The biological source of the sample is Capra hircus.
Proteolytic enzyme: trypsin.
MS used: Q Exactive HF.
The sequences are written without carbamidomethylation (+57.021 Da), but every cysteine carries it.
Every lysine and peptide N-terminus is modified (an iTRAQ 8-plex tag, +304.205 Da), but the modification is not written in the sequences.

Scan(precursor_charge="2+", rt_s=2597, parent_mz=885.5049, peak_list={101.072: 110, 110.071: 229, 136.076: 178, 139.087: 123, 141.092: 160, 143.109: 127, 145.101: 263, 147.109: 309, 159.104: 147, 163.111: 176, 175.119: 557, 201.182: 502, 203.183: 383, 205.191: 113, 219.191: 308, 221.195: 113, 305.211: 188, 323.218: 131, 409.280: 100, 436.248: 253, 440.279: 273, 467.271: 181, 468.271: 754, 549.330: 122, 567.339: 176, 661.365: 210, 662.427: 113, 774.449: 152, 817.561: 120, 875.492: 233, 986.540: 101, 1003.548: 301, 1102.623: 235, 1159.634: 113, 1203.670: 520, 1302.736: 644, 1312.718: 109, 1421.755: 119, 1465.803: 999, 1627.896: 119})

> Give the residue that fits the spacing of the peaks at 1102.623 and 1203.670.
It works out to 101.047, which fits threonine (T) (residue mass 101.048).

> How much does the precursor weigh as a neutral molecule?
From (m/z − 1.00728) × 2 we get 1768.995 Da.

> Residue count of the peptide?
Peptide length = 14 residues.

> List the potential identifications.
1. YVTVQTISGTGALR (very strong)

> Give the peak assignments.
y1+ 175.119; y7+ 661.365; y8+ 774.449; y9+ 875.492; y10+ 1003.548; y11+ 1102.623; y12+ 1203.670; y13+ 1302.736; b1+ 468.271; b2+ 567.339; y10-NH3+ 986.540; b2-H2O+ 549.330; b12-NH3+ 1465.803; a1+ 440.279; Q immonium 101.072; Y immonium 136.076; intact tag 305.211